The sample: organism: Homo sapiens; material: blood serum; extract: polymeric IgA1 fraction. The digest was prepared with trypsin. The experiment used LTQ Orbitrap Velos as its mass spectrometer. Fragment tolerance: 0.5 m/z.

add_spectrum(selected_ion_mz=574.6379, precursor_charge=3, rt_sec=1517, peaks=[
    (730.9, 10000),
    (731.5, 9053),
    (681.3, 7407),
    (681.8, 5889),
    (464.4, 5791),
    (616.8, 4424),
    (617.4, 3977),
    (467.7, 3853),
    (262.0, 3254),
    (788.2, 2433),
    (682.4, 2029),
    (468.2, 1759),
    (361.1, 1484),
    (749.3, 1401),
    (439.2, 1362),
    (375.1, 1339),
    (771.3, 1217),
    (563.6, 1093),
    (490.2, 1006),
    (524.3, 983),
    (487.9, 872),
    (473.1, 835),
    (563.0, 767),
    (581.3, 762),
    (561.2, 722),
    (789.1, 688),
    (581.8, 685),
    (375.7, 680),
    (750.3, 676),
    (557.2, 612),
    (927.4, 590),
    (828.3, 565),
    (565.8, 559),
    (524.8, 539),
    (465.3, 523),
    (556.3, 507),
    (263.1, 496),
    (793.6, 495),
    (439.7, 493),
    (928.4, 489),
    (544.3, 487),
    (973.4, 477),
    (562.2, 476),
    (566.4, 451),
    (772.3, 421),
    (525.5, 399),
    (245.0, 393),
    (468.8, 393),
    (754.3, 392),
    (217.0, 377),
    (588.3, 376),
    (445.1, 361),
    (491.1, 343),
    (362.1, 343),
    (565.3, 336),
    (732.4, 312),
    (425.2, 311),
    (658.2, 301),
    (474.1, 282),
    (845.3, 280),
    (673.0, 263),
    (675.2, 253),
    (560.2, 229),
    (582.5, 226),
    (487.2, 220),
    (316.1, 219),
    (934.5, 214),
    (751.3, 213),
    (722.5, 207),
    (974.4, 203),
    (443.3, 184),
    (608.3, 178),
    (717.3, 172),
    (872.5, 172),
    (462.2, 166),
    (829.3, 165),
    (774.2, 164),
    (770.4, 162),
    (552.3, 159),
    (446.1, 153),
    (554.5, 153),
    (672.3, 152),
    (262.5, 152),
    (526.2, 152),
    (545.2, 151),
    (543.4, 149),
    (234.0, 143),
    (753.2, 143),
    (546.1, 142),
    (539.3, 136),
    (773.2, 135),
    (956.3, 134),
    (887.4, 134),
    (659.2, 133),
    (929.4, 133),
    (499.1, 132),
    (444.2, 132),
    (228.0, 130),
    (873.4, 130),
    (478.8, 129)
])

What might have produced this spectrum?
FNVEANIGKPQVSYR (0.99)

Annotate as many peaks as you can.
y_3 425.2
y_4 524.3
y_6 749.3
y_6(2+) 375.1
y_7(2+) 439.2
y_8 934.5
y_8(2+) 467.7
y_10(2+) 581.3
y_11(2+) 616.8
y_12(2+) 681.3
y_13(2+) 730.9
y_14(2+) 788.2
b_2 262.0
b_3 361.1
b_4 490.2
b_5 561.2
b_6 675.2
b_8 845.3
b_9 973.4
b_9(2+) 487.2
b_2-NH3 245.0
b_4-NH3 473.1
b_6-NH3 658.2
b_7-NH3 771.3
b_3+i 362.1
b_4-NH3+i 474.1
b_4+i 491.1
b_6-NH3+i 659.2
y_6+i 750.3
b_7-NH3+i 772.3
b_9+i 974.4

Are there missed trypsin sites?
No missed sites.

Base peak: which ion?
Ion y_13(2+) is the peak at m/z 730.9: the last 13 residues (VEANIGKPQVSYR), charge 2+.

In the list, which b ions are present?
b2, b3, b4, b5, b6, b8 and b9.

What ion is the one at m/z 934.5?
The peak at m/z 934.5 is the ion y_8, which here means the last 8 residues (GKPQVSYR), charge 1+.